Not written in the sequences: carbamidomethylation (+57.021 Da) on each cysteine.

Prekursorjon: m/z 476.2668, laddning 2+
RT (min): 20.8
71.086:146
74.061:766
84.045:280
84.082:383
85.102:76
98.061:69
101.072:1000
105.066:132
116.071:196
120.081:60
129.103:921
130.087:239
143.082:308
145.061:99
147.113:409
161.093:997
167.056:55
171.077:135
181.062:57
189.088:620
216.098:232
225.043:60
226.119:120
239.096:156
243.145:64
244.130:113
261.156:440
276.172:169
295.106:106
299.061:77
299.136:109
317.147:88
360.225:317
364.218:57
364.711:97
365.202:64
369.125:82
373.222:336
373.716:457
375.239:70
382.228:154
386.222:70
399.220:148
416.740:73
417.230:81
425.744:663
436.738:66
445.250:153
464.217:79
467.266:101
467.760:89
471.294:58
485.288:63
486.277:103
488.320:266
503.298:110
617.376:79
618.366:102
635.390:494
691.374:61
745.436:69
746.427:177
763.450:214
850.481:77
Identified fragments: 147.113 is y1 +K | 261.156 is y2 +N | 360.225 is y3 +V | 488.320 is y4 +K | 635.390 is y5 +F | 763.450 is y6 +Q | 382.228 is y6++ | 850.481 is y7 +S | 425.744 is y7++ | 189.088 is b2 +TS | 317.147 is b3 +Q | 464.217 is b4 +F | 691.374 is b6 +KV | 129.103 is y1-H2O | 130.087 is y1-NH3 | 243.145 is y2-H2O | 244.130 is y2-NH3 | 471.294 is y4-NH3 | 618.366 is y5-NH3 | 746.427 is y6-NH3 | 373.716 is y6-NH3++ | 416.740 is y7-H2O++ | 417.230 is y7-NH3++ | 171.077 is b2-H2O | 299.136 is b3-H2O | 74.061 is a1 | 161.093 is a2 | 467.266 is parent-H2O++ | 467.760 is parent-NH3++ | 216.098 is SQ internal | 276.172 is FK internal | 375.239 is FKV internal | 503.298 is QFKV internal | 84.045 is imm(Q-NH3) | 84.082 is imm(K-NH3) | 101.072 is imm(Q) | 120.081 is imm(F)
Shortlist:
1) TSQFKVNK (99%)
Chemical formula: C42H70N12O13
Matched intensity: 78%
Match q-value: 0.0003
Precursor neutral mass: 950.519 Da

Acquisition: The study's record names Leishmania tarentolae and Trypanosoma cruzi strain CL Brener. Digestion: trypsin. Acquisition instrument: Q Exactive.